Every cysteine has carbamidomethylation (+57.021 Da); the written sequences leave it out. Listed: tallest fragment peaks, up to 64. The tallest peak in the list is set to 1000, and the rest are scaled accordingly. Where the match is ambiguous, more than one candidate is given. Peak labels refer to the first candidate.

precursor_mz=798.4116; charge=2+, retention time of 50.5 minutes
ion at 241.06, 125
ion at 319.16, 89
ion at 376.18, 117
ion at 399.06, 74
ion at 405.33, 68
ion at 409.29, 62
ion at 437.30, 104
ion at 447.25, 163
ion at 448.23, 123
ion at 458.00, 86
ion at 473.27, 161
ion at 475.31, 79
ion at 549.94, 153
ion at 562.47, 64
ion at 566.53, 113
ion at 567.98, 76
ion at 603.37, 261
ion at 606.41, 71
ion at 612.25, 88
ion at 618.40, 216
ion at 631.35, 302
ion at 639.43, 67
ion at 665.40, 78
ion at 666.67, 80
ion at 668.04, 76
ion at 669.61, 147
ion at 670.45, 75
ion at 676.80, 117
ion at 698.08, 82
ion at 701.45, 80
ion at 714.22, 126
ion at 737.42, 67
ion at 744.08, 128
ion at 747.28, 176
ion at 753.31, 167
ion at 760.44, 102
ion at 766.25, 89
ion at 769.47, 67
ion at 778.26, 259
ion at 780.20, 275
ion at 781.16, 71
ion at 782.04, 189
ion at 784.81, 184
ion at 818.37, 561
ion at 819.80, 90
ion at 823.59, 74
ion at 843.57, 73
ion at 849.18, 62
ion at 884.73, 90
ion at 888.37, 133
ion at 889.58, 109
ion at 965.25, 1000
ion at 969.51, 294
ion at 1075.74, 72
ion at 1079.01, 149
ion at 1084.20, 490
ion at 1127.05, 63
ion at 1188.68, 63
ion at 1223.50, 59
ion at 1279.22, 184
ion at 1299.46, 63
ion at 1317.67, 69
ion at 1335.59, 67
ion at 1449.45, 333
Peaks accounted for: 618.40 (y(6)); 747.28 (y(7) +E); 818.37 (y(8) +A); 965.25 (y(9) +F); 1335.59 (y(13)); 376.18 (b(3) +LM(ox)D); 447.25 (b(4) +A); 631.35 (b(6) +AL); 778.26 (b(7) +F); 849.18 (b(8) +A); 1449.45 (b(14)); 1317.67 (y(13)-18); 760.44 (b(7)-18); 603.37 (a(6))
Peptide: LM(ox)DAALFAEGLMGLK
Confidence in the match: 0.99
Next best: -
PTMs: oxidation on M2; Chemical formula: C71H118N16O21S2; Calculated monoisotopic mass: 1594.8099 Da; Intensity explained: 39%; Taxon: Anaerotignum neopropionicum; Observed mass: 1594.809 Da; Order not shown by the fragments: L1-M2, A5-L6, G10-L14

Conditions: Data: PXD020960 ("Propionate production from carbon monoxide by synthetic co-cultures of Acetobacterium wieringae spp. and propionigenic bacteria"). Species in the dataset: Acetobacterium wieringae and Anaerotignum neopropionicum DSM 3847. Experimental condition: strain: Acetobacterium wieringae strain JM + Anaerotignum neopropionicum DSM 3847; material: cell pellet; treatment: carbon monoxide with 20 mM acetate; medium: basal medium with 1 mM formate, 0.1 g/L yeast extract, 20 mM acetate, CO/N2/CO2 (50:30:20) headspace; time: day 15; extract: SDS lysate, in-gel trypsin digest; fraction: gel slice 1. Digest: trypsin. Note that the data were acquired on LTQ Orbitrap with CID fragmentation. Low-resolution MS/MS; allow 0.5 m/z on fragment masses.